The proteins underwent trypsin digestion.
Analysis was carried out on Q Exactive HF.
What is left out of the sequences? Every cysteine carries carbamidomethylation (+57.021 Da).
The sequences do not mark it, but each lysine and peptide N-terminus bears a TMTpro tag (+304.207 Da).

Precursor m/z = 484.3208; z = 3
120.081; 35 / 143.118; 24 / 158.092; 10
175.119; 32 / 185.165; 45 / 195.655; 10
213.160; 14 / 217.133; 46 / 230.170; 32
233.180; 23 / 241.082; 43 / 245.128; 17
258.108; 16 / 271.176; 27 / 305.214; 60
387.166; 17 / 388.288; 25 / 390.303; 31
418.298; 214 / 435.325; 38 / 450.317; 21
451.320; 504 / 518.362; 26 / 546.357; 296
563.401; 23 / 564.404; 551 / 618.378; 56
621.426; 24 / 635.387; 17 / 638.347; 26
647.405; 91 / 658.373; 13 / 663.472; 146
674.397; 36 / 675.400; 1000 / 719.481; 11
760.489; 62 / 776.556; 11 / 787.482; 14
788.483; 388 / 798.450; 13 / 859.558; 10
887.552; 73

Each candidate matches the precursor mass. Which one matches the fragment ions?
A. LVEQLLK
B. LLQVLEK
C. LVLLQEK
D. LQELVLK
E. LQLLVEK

D - LQELVLK. Looking at matched b and y ions, we get 4 for A, 2 for B, 2 for C, 9 for D and 3 for E.

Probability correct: 0.99
Peak labels:
m/z 675.40: b3
m/z 564.40: y2
m/z 451.32: y1
m/z 788.48: b4
m/z 546.36: b2
m/z 418.30: b1
m/z 663.47: y3
m/z 647.41: a3
m/z 887.55: b5
m/z 760.49: a4
m/z 305.21: intact tag
m/z 185.17: int(LV-CO)
m/z 390.30: a1
m/z 518.36: a2
m/z 258.11: int(QE)
m/z 213.16: int(LV)
m/z 658.37: b3-NH3
m/z 776.56: y4
m/z 859.56: a5